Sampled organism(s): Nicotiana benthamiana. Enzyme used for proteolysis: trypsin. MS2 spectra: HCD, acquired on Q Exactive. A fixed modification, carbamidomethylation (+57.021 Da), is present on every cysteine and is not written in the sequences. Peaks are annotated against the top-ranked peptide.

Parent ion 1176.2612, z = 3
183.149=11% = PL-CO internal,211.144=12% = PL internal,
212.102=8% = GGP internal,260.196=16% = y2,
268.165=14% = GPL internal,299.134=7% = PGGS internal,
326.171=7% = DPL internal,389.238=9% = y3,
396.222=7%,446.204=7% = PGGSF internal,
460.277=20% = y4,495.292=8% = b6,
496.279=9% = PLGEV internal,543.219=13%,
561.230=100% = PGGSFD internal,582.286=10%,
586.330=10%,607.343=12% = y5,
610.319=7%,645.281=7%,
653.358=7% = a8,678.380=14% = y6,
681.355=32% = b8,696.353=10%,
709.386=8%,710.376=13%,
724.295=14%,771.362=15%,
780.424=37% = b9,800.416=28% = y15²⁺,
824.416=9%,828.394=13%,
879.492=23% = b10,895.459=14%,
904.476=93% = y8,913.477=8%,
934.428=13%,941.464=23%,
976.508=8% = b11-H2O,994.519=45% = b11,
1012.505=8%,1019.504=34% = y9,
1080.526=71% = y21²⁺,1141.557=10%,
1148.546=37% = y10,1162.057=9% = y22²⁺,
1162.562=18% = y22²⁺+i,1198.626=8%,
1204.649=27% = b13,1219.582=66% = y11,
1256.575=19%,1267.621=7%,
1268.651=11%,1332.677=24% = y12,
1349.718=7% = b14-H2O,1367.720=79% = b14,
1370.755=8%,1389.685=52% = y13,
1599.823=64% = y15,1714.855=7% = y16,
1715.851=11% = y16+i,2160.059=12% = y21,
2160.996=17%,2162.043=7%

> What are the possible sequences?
{"VAGGPLGEVVDPLYPGGSFDPLGLAEDPEAFAELK": 0.99}

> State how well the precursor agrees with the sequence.
Referenced to the computed m/z of 1176.2591, the error is +1.8 ppm.

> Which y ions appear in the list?
y2, y3, y4, y5, y6, y8, y9, y10, y11, y12, y13, y15, y16, y21 and y22.